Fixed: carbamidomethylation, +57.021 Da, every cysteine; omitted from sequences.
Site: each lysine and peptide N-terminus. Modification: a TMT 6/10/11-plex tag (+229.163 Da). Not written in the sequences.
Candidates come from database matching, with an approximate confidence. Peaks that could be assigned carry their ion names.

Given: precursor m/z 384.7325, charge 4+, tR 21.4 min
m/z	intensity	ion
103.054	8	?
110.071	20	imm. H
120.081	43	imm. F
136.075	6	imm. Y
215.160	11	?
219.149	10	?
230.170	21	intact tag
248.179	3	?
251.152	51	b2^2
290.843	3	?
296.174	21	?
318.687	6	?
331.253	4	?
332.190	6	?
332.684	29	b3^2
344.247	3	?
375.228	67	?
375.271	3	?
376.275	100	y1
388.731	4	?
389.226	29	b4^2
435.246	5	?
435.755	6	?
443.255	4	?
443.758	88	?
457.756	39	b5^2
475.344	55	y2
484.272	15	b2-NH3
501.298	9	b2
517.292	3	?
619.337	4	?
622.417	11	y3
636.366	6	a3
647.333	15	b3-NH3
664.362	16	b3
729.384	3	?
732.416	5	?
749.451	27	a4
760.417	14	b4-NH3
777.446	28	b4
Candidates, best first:
1) RDYLHFVK (confidence 99%)
Backbone bonds with an ion: 6 of 7
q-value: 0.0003
Precursor neutral mass: 1534.901 Da
Residues the ladder does not order: R1-D2

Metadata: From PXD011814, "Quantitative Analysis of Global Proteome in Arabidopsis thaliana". Species sampled: Arabidopsis thaliana. Quantitative proteomics of Arabidopsis thaliana seedlings comparing the gr1 mutant with wild type. Samples were TMT 6-plex labelled, pooled and fractionated by high pH reverse-phase HPLC, so each run is one fraction of the mixed sample. Sample conditions: material: seedling. Protein cleavage by trypsin. Data were collected with HCD fragmentation on Q Exactive.